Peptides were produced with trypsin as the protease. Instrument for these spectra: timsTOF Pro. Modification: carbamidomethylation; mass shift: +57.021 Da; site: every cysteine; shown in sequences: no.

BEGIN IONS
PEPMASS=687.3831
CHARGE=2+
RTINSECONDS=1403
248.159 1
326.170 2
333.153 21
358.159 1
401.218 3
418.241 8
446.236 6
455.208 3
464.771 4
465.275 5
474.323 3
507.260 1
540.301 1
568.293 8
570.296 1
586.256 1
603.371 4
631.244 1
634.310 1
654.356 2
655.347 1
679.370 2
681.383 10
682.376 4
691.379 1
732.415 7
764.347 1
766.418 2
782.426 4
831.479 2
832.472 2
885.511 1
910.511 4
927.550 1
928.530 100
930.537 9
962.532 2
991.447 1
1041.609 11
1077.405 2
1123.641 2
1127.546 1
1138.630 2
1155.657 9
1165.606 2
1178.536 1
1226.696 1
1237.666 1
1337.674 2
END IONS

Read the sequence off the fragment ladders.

Taking the precursor at m/z 687.3831 with its charge of 2+, we get a neutral mass of 1372.752 Da.

Start at 19.018 (water plus a proton) and follow the y series from the C-terminus:
y2 248.159: +229.141 = perhaps K + T (order unknown)
y4 474.323: +226.164 = perhaps L/I + L/I
y5 603.371: +129.048 = E
y6 732.415: +129.044 = E
y7 831.479: +99.064 = V
y8 928.530: +97.051 = P
y9 1041.609: +113.079 = L/I
y10 1155.657: +114.048 = N
y11 1226.696: +71.039 = A
Difference between MH+ and the last y ion: 147.06 = F

b ladder, read from the N-terminal end, beginning with a proton (1.007):
b ion 333.153: +332.146 = an unread stretch
b ion 446.236: +113.083 = L/I

Reading, N- to C-terminus: FANLPVEE[gap 226.164][gap 229.141] (unresolved stretches are given as masses). L is written for L/I.

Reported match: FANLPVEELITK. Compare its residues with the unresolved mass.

Gap 226.164 -> LI (226.168)
Gap 229.141 -> TK (229.143)
Peptide mass: 1372.760 Da (calculated).

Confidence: very high, 99%
Explained peaks: 248.16 (y2); 326.17 (internal PVE); 333.15 (b3); 358.16 (internal VEE); 418.24 (a4); 446.24 (b4); 455.21 (internal PVEE); 464.77 (y8^2); 474.32 (y4); 568.29 (internal PVEEL); 603.37 (y5); 681.38 (internal PVEELI); 732.42 (y6); 831.48 (y7); 910.51 (y8-H2O); 928.53 (y8); 1041.61 (y9); 1138.63 (y10-NH3); 1155.66 (y10); 1226.70 (y11)